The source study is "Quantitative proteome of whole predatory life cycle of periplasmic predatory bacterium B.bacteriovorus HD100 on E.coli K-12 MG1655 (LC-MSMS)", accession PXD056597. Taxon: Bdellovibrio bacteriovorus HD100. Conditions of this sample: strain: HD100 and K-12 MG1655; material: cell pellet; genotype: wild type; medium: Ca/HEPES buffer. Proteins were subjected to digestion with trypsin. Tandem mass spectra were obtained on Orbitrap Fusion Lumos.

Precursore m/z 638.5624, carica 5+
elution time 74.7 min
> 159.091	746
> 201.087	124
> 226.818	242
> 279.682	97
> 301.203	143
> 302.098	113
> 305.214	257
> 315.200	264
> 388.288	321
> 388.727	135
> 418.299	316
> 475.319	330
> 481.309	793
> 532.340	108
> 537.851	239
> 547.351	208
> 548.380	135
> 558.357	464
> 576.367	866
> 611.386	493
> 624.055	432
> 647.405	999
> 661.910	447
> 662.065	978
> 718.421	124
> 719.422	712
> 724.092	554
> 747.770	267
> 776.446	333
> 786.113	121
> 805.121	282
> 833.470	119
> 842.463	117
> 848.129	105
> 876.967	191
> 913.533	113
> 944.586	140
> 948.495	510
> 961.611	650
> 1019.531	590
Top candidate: [TMTpro]-LGTAEGDAWNK[TMTpro]DTFIPTVGK[TMTpro]R (confidence 99%)
Monoisotopic mass: 3187.7811 Da
Error: -1.7 ppm
Intensity explained: 86%
Cleavages seen: 15 of 20
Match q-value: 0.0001
Source protein: Malate dehydrogenase (mdh, P61973)
Protein positions: 216-236
Taxon: Bdellovibrio bacteriovorus
Observed mass: 3187.776 Da
Fragment annotation: {"b(4)": 647.405, "y(12)+++": 662.065, "b(3)": 576.367, "y(6)++": 481.309, "immonium W": 159.091, "y(10)++": 719.422, "y(6)": 961.611, "b(8)": 1019.531, "y(13)+++": 724.092, "b(7)": 948.495, "y(8)++": 611.386, "b(3)-H2O": 558.357, "y(9)++": 661.910, "y(11)+++": 624.055, "b(5)": 776.446, "b(2)": 475.319, "b(1)": 418.299, "y(16)+++": 805.121, "y(14)+++": 747.770, "intact tag": 305.214, "y(7)++": 537.851, "internal NK[TMTpro]": 547.351, "y(6)-NH3": 944.586, "internal AE": 201.087, "y(15)+++": 786.113, "b(6)": 833.470, "internal EGD": 302.098, "y(17)+++": 848.129}